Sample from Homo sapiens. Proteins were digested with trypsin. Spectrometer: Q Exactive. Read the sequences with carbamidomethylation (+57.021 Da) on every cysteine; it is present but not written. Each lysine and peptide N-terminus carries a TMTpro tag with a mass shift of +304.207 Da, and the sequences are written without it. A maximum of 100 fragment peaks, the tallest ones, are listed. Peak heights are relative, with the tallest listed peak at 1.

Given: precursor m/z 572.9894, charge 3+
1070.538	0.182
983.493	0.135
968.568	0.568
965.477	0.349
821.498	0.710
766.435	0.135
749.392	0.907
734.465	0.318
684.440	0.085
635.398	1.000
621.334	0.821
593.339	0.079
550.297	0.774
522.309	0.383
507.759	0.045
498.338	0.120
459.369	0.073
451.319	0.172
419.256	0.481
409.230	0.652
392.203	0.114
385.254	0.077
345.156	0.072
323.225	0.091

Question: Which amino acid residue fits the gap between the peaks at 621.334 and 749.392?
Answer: It works out to 128.058, which fits glutamine (Q) (residue mass 128.059).

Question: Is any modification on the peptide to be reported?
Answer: None.

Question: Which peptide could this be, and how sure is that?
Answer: NMAQFSVLLPRH [99%]

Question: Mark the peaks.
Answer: 392.203: y3-NH3+, 409.230: y3+, 419.256: b1+, 522.309: y4+, 550.297: b2+, 593.339: a3+, 621.334: b3+, 635.398: y5+, 734.465: y6+, 749.392: b4+, 821.498: y7+, 965.477: b6-H2O+, 968.568: y8+, 983.493: b6+

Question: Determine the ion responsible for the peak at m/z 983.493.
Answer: The annotation at m/z 983.493 is b6+, which stands for the first 6 residues (NMAQFS), charge 1+.